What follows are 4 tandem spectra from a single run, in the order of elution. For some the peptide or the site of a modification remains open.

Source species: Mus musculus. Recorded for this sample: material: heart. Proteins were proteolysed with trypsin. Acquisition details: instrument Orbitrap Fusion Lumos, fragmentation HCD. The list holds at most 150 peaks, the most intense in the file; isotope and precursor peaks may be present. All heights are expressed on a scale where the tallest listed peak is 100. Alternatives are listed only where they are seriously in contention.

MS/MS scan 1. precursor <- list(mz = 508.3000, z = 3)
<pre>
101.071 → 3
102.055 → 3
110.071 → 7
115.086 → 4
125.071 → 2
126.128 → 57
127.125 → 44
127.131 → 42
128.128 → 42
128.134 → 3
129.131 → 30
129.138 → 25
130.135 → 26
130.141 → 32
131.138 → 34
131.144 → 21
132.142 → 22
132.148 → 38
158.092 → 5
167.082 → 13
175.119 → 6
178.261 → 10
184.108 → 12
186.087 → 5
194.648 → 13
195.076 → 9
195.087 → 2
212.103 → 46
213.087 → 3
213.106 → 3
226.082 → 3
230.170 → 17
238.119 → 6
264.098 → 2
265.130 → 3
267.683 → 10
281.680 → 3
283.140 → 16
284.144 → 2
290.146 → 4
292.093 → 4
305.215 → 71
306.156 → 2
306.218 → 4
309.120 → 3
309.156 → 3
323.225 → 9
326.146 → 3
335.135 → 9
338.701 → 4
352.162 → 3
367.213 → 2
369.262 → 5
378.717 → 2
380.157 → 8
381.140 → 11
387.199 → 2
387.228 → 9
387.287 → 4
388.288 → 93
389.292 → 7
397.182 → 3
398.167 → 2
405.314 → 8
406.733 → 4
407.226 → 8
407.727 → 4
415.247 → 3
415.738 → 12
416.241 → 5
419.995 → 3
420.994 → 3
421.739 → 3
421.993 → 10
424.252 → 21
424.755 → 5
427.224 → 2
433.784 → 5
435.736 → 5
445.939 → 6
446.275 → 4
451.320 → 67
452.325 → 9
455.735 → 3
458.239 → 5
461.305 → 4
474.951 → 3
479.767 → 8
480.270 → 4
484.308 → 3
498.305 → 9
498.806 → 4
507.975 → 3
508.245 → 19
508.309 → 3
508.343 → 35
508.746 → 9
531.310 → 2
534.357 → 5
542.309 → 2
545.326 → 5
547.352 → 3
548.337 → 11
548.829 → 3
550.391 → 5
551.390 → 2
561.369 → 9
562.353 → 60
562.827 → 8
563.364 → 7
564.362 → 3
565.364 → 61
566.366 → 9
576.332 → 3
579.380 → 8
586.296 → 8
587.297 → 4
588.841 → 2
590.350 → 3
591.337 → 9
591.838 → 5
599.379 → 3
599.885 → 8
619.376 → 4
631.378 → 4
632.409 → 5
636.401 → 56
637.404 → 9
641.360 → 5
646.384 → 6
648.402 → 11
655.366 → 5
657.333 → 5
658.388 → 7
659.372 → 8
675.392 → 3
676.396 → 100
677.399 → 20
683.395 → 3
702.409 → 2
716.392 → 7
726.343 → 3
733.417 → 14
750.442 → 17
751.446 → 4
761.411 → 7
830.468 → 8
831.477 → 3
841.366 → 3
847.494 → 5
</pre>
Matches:
* [TMTpro]-KENPNANK[TMTpro] [likely]
* K[TMTpro]ENPNANK[TMTpro] [unlikely]
The doubt is over which residue is modified.
Peak annotations under the best match: imm E at 102.055, reporter at 126.128, reporter at 127.125, reporter at 127.131, reporter at 128.128, reporter at 128.134, reporter at 129.131, reporter at 129.138, reporter at 130.135, reporter at 130.141, reporter at 131.138, reporter at 131.144, reporter at 132.142, reporter at 132.148, internal-NA-CO at 158.092, internal-NP-CO at 184.108, internal-NA at 186.087, internal-NP at 212.103, internal-NP 13C at 213.106, b2^2+ at 281.680, internal-PNA at 283.140, internal-PNA 13C at 284.144, tag ion at 305.215, tag ion 13C at 306.218, internal-NPN at 326.146, b3^2+ at 338.701, y4-NH3^2+ at 367.213, b4-NH3^2+ at 378.717, b4^2+ at 387.228, internal-NPNA at 397.182, a1 at 405.314, y5-NH3^2+ at 415.738, y5-NH3^2+ 13C at 416.241, y5^2+ at 424.252, y5^2+ 13C at 424.755, b5-NH3^2+ at 435.736, y1 at 451.320, y1 13C at 452.325, b6^2+ at 479.767, b6^2+ 13C at 480.270, a2 at 534.357, b2-NH3 at 545.326, y2-H2O at 547.352, y2-NH3 at 548.337, b2 at 562.353, y2 at 565.364, y2 13C at 566.366, y3-NH3 at 619.376, y3 at 636.401, y3 13C at 637.404, a3 at 648.402, b3-H2O at 658.388, b3-NH3 at 659.372, b3 at 676.396, b3 13C at 677.399, y4-NH3 at 733.417, y4 at 750.442, y4 13C at 751.446, y5-NH3 at 830.468, y5-NH3 13C at 831.477, y5 at 847.494

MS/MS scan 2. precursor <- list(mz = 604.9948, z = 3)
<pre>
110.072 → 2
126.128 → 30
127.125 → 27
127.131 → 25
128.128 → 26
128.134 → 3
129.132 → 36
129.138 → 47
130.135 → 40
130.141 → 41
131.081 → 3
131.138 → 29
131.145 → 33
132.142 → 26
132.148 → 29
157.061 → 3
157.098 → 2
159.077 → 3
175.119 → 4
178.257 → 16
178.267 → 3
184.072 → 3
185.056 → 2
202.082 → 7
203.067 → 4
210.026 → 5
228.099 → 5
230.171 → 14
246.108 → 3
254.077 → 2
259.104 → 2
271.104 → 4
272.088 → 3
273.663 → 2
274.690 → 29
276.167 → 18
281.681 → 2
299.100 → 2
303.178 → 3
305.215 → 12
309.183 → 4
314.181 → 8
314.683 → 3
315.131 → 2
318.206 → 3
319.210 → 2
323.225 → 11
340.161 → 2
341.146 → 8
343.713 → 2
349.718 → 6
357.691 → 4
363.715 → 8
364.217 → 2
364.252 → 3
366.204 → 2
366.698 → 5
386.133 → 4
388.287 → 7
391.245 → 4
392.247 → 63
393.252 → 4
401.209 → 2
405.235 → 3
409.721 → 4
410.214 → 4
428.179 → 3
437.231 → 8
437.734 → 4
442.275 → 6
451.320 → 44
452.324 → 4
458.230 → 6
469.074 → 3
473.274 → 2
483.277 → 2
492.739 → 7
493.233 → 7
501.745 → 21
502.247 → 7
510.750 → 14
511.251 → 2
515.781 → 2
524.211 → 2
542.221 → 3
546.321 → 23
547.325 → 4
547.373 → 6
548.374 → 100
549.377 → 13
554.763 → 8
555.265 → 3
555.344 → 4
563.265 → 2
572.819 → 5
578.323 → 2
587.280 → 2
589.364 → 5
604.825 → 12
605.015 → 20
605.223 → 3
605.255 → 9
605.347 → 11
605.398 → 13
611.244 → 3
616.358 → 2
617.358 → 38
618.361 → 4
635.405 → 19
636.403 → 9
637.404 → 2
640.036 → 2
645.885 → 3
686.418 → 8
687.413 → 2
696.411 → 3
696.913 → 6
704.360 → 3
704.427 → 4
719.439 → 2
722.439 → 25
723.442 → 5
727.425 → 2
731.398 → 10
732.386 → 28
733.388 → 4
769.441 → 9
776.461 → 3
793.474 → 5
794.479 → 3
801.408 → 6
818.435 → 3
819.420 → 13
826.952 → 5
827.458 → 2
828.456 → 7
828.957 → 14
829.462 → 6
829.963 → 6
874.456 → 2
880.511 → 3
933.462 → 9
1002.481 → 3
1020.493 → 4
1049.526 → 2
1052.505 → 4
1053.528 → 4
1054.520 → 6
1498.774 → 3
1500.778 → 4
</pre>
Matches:
* [TMTpro]-SPGAN[Deamidated]SNSASSPK[TMTpro] [confident]
Peak annotations: reporter at 126.128, reporter at 127.125, reporter at 127.131, reporter at 128.128, reporter at 128.134, reporter at 129.132, reporter at 129.138, reporter at 130.135, reporter at 130.141, internal-SA-CO at 131.081, reporter at 131.138, reporter at 131.145, reporter at 132.142, reporter at 132.148, internal-SA at 159.077, internal-SN-H2O at 184.072, internal-N[Deamidated]S-H2O at 185.056, internal-SN at 202.082, internal-N[Deamidated]S at 203.067, internal-SAS-H2O at 228.099, internal-SAS at 246.108, y2^2+ at 274.690, tag ion at 305.215, y3^2+ at 318.206, internal-PGAN[Deamidated] at 341.146, a1 at 364.252, b1 at 392.247, b1 13C at 393.252, internal-PGAN[Deamidated]S at 428.179, y1 at 451.320, y1 13C at 452.324, internal-PGAN[Deamidated]SN at 542.221, b3 at 546.321, b3 13C at 547.325, y2 at 548.374, y2 13C at 549.377, a4 at 589.364, b4 at 617.358, b4 13C at 618.361, y3 at 635.405, y3 13C at 636.403, y3 13C2 at 637.404, y4-H2O at 704.427, y4 at 722.439, y4 13C at 723.442, b5 at 732.386, b5 13C at 733.388, y5 at 793.474, y5 13C at 794.479, b6-H2O at 801.408, b6 at 819.420, y6 at 880.511, b7 at 933.462, b8-H2O at 1002.481, b8 at 1020.493

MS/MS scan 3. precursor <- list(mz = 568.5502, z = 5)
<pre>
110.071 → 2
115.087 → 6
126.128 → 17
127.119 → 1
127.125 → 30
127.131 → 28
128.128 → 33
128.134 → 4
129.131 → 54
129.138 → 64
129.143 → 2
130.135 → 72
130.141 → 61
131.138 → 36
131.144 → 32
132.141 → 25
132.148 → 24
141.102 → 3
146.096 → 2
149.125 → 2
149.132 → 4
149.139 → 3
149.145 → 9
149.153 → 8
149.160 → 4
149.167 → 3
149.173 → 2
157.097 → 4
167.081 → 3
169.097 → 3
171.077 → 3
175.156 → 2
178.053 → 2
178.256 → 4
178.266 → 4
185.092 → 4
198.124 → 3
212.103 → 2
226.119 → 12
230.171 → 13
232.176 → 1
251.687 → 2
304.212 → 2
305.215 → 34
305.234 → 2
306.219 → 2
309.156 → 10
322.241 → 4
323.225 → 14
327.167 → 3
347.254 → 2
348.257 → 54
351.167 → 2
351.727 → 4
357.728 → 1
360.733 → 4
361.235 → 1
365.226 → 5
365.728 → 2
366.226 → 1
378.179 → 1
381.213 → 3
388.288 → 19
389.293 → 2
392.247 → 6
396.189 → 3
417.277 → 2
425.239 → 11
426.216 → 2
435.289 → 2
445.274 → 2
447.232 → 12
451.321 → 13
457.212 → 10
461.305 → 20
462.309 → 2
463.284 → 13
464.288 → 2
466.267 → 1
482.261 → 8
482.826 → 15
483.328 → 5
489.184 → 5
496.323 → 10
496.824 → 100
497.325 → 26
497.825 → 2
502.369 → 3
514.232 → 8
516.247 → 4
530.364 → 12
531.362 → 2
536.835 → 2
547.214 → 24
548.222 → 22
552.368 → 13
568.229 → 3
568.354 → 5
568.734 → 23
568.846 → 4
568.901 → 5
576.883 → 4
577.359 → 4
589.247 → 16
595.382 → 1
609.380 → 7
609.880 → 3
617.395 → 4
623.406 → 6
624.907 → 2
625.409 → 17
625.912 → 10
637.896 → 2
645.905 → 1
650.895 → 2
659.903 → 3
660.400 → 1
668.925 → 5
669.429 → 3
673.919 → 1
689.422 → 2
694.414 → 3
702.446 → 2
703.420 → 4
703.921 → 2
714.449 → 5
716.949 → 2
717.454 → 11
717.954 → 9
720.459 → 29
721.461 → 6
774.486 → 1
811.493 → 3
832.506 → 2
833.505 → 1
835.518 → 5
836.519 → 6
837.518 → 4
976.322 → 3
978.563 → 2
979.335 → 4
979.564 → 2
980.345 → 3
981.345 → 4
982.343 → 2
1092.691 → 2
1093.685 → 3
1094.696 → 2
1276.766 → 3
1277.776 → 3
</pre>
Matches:
* [TMTpro]-SAPK[TMTpro]PQTSPSPK[TMTpro]PATK[TMTpro] [confident]
Peak annotations: reporter at 126.128, reporter at 127.119, reporter at 127.125, reporter at 127.131, reporter at 128.128, reporter at 128.134, reporter at 129.131, reporter at 129.138, reporter at 129.143, reporter at 130.135, reporter at 130.141, reporter at 131.138, reporter at 131.144, reporter at 132.141, reporter at 132.148, tag ion at 305.215, tag ion 13C at 306.219, internal-PQT-H2O at 309.156, internal-PQT at 327.167, y4-H2O^2+ at 351.727, y4^2+ at 360.733, y4^2+ 13C at 361.235, b1 at 392.247, y6^3+ at 417.277, a2 at 435.289, b2-H2O at 445.274, y1 at 451.321, b2 at 463.284, b2 13C at 464.288, b4^2+ at 496.824, b4^2+ 13C at 497.325, b4^2+ 13C2 at 497.825, b5-NH3^2+ at 536.835, y2 at 552.368, y5^2+ at 576.883, b6^2+ at 609.380, b6^2+ 13C at 609.880, internal-SPK[TMTpro] at 617.395, y3 at 623.406, y6^2+ at 625.409, y6^2+ 13C at 625.912, b7-H2O^2+ at 650.895, b7^2+ at 659.903, b7^2+ 13C at 660.400, y7^2+ at 668.925, y7^2+ 13C at 669.429, b8-H2O^2+ at 694.414, y4-H2O at 702.446, b8^2+ at 703.420, b8^2+ 13C at 703.921, internal-PSPK[TMTpro] at 714.449, y8^2+ at 717.454, y8^2+ 13C at 717.954, y4 at 720.459, y4 13C at 721.461, y10^2+ at 811.493

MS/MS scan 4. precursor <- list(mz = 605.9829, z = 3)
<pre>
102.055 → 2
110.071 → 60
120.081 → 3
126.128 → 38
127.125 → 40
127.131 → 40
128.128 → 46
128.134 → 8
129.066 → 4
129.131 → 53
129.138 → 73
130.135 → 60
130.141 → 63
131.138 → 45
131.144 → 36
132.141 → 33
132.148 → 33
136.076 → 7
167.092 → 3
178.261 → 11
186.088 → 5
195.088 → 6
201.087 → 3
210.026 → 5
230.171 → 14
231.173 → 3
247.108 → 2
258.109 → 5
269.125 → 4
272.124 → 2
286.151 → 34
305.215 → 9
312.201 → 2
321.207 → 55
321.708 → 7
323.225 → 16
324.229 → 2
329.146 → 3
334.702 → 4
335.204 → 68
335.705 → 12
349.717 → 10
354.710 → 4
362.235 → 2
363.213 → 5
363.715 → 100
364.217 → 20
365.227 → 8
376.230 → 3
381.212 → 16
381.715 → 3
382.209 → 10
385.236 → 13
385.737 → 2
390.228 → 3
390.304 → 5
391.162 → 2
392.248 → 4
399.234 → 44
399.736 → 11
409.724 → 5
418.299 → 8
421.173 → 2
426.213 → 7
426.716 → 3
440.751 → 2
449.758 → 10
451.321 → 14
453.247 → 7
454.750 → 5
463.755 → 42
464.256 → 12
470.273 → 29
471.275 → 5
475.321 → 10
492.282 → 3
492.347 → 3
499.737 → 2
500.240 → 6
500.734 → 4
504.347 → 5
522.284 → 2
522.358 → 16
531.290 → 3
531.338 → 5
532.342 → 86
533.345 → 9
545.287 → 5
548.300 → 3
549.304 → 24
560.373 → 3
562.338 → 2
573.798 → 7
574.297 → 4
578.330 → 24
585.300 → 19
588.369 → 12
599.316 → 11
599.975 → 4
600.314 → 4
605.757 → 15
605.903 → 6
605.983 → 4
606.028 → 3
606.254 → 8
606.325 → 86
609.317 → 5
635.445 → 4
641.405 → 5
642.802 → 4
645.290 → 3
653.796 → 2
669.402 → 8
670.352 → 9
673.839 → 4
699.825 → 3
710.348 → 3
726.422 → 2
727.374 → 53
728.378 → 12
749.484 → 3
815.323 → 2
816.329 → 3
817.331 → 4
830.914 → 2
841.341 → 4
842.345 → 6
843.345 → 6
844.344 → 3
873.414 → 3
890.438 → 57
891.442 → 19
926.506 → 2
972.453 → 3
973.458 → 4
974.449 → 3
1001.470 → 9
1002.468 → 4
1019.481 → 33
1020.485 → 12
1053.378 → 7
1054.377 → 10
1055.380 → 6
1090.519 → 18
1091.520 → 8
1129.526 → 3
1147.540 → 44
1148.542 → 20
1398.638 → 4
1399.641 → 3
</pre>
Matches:
* [TMTpro]-IGGHGAEYGAEALE[Dehydrated]R [probable]
Peak annotations: imm E at 102.055, imm H at 110.071, reporter at 126.128, reporter at 127.125, reporter at 127.131, reporter at 128.128, reporter at 128.134, internal-GA at 129.066, reporter at 129.131, reporter at 129.138, reporter at 130.135, reporter at 130.141, reporter at 131.138, reporter at 131.144, reporter at 132.141, reporter at 132.148, imm Y at 136.076, internal-GH-CO at 167.092, internal-GH at 195.088, internal-AE at 201.087, internal-GAE at 258.109, y2-NH3 at 269.125, internal-AEA at 272.124, y2 at 286.151, tag ion at 305.215, internal-GAEA at 329.146, b4^2+ at 335.204, b4^2+ 13C at 335.705, b5-H2O^2+ at 354.710, b5^2+ at 363.715, b5^2+ 13C at 364.217, y3-NH3 at 382.209, b6-H2O^2+ at 390.228, a1 at 390.304, y3 at 399.234, b1 at 418.299, internal-GAEY at 421.173, y4-NH3 at 453.247, b7-H2O^2+ at 454.750, b7^2+ at 463.755, b7^2+ 13C at 464.256, y4 at 470.273, y4 13C at 471.275, b2 at 475.321, a3 at 504.347, b3 at 532.342, b3 13C at 533.345, b8^2+ at 545.287, b9^2+ at 573.798, b9^2+ 13C at 574.297, y5 at 599.316, p-H2O^3+ at 599.975, p-H2O^3+ 13C at 600.314, p^3+ at 605.983, b10^2+ at 609.317, a4 at 641.405, y12^2+ at 642.802, b4 at 669.402, y6 at 670.352, b11^2+ at 673.839, y14^2+ at 699.825, y7-NH3 at 710.348, b5 at 726.422, y7 at 727.374, y7 13C at 728.378, y8-NH3 at 873.414, y8 at 890.438, y8 13C at 891.442, b7 at 926.506, y9-H2O at 1001.470, y9-H2O 13C at 1002.468, y9 at 1019.481, y9 13C at 1020.485, y10 at 1090.519, y10 13C at 1091.520, y11-H2O at 1129.526, y11 at 1147.540, y11 13C at 1148.542, y14 at 1398.638, y14 13C at 1399.641